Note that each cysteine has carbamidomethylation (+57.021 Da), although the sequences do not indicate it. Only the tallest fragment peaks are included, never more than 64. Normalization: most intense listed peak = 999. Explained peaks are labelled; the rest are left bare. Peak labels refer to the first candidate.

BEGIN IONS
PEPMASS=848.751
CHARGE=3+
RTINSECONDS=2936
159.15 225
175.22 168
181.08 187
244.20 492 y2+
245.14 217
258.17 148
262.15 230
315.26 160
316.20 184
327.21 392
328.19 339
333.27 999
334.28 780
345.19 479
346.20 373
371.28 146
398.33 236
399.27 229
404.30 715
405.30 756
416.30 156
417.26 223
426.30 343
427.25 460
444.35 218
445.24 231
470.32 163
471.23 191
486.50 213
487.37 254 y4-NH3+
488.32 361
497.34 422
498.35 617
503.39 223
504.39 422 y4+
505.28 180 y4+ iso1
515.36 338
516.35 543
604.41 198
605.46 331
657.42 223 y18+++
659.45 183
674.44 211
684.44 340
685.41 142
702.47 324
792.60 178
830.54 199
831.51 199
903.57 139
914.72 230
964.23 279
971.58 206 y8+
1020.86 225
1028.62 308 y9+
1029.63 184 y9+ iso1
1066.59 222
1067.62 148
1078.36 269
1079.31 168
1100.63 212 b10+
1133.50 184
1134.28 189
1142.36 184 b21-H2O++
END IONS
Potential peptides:
* AVFEERPATVEESAGPLEQEMPK - low, 55%

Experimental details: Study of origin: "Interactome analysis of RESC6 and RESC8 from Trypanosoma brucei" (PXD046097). The sample comes from Trypanosoma brucei. The peptides come from proteins digested with trypsin. Setup: Orbitrap Fusion Lumos, HCD. Low-resolution MS/MS; allow 0.5 m/z on fragment masses.